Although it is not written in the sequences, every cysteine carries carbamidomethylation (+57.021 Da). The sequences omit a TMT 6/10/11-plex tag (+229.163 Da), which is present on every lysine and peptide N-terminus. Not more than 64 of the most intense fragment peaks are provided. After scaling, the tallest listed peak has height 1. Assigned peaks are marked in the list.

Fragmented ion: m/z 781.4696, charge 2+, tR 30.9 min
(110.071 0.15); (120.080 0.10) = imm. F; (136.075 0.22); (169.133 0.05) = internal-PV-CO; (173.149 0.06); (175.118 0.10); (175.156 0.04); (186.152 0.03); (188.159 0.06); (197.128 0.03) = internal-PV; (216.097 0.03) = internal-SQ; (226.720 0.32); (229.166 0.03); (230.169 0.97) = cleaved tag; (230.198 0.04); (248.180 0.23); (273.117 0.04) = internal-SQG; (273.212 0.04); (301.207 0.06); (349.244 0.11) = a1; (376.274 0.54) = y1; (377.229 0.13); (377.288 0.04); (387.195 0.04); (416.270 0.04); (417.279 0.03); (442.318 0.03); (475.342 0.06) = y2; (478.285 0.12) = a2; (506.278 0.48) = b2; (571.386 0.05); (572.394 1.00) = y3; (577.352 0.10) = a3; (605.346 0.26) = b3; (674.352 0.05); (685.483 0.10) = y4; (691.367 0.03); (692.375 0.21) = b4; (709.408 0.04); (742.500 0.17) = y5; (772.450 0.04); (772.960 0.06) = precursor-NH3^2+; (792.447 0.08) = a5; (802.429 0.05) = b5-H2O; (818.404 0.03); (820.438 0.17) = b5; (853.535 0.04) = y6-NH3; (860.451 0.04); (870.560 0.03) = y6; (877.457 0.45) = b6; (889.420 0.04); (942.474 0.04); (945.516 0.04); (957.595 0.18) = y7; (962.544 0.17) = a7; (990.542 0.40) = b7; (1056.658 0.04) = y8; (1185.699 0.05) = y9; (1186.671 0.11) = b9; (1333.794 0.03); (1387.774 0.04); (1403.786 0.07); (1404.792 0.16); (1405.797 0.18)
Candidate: FEVSQGLPVK
Chance of being right: 99%
Runners-up: none found
Modifications: only the fixed ones | Molecular formula: C67[13C]8H122N14[15N]2O19 | Monoisotopic mass: 1560.9281 Da | Error: -2.2 ppm | Share of listed intensity explained: 71% | Backbone bonds with an ion: 9 of 9 | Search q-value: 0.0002

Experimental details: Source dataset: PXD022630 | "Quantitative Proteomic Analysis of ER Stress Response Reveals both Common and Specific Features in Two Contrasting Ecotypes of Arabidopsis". Organism: Arabidopsis thaliana. Whole 9-day-old seedlings treated 12 h with 5 µg/mL tunicamycin or untreated; urea lysis, TCA precipitation, trypsin digestion, TMT labelling, high-pH reverse-phase fractionation, nanoLC-MS/MS on Q Exactive Plus. Protease: trypsin. Fragmentation technique: HCD.